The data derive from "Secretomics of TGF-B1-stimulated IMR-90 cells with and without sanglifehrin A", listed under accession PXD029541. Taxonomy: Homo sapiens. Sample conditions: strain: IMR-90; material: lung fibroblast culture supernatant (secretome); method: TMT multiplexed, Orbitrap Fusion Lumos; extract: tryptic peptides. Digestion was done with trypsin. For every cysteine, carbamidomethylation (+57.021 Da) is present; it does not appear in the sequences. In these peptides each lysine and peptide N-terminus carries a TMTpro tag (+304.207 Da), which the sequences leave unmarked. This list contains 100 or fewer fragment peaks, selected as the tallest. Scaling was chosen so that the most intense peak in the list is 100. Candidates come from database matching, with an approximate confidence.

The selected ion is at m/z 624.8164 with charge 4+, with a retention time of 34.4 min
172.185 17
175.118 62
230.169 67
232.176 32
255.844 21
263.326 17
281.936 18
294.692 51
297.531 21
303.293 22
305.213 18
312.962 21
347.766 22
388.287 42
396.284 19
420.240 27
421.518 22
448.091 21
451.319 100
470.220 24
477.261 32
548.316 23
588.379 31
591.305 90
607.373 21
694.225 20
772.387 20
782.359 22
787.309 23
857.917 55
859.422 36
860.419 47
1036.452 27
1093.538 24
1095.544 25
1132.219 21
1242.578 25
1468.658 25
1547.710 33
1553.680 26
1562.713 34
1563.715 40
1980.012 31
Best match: DGNPGNDGPP[+15.9949]GRDGQPGHK (prob. 20%); or DGNPGNDGPPGRDGQP[+15.9949]GHK (prob. 20%)
The site of the modification is ambiguous.
Peak identities, taking the likeliest candidate: 294.692 y2²⁺, 305.213 tag ion, 420.240 b1, 451.319 y1, 477.261 b2, 588.379 y2, 591.305 b3, 859.422 b6